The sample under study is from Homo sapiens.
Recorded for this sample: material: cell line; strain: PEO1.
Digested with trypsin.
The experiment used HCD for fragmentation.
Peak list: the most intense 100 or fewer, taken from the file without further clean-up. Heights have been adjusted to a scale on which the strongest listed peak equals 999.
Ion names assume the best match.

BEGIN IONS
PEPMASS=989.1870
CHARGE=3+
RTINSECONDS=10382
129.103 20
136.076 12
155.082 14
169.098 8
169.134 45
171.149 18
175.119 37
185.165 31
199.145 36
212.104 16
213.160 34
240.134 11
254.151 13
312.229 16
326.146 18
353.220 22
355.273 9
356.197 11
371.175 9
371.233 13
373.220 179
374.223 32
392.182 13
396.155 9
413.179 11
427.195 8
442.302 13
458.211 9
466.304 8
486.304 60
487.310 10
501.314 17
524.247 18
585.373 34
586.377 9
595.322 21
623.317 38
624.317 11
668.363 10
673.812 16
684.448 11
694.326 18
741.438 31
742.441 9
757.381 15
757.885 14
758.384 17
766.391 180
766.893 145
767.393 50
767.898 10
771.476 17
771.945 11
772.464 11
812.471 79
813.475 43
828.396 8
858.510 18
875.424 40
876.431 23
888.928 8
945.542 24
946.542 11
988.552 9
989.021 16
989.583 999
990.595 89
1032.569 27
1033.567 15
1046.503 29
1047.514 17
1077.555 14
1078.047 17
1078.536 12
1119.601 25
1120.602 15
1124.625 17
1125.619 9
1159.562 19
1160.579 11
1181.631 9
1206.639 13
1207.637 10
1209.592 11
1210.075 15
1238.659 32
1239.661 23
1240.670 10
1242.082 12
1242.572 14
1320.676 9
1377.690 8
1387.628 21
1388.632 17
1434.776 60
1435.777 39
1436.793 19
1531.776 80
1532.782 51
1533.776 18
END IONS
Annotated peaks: y1 at 175.119; y3 at 373.220; y4 at 486.304; y5 at 585.373; y6 at 684.448; y7 at 771.476; y8 at 858.510; y9 at 945.542; y10 at 1032.569; y11 at 1119.601; y12 at 1206.639; y13 at 1320.676; y14 at 1377.690; y16 at 1531.776; y16²⁺ at 766.391; y24²⁺ at 1077.555; b3 at 355.273; b4 at 442.302; b7 at 741.438; b8 at 812.471; b12 at 1124.625; b13 at 1181.631; b14 at 1238.659; b15²⁺ at 668.363; b16 at 1434.776; y3-NH3 at 356.197; y16-H2O²⁺ at 757.381; b3-H2O²⁺ at 169.134; int. PG at 155.082; int. PA at 169.098; int. VV-CO at 171.149; int. VI-CO at 185.165; int. VV at 199.145; int. GGP at 212.104; int. VI at 213.160; int. GPV at 254.151; int. VVI at 312.229; int. PGGN at 326.146; int. PAMA at 371.175; int. PGGNS at 413.179; int. PGSAGG at 427.195; y3 M+1 at 374.223; y4 M+1 at 487.310; y5 M+1 at 586.377; b7 M+1 at 742.441; y16-H2O²⁺ M+1 at 757.885; y16-H2O²⁺ M+2 at 758.384; y16²⁺ M+1 at 766.893; y16²⁺ M+2 at 767.393; y16²⁺ M+3 at 767.898; b8 M+1 at 813.475; y9 M+1 at 946.542; y10 M+1 at 1033.567; y11 M+1 at 1120.602; b12 M+1 at 1125.619; y12 M+1 at 1207.637; b14 M+1 at 1239.661; b14 M+2 at 1240.670; b16 M+1 at 1435.777; b16 M+2 at 1436.793; y16 M+1 at 1532.782; y16 M+2 at 1533.776
ID: KLISPAMAPGSAGGPVPGGNSSSSSSVVIPTR [0.99]
PTMs: none
Molecular formula: C126H213N37O43S
Monoisotopic mass: 2964.5339 Da
Error: +1.8 ppm
Source protein: TBC1 domain family member 5 (TBC1D5, Q92609)
Precursor neutral mass: 2964.539 Da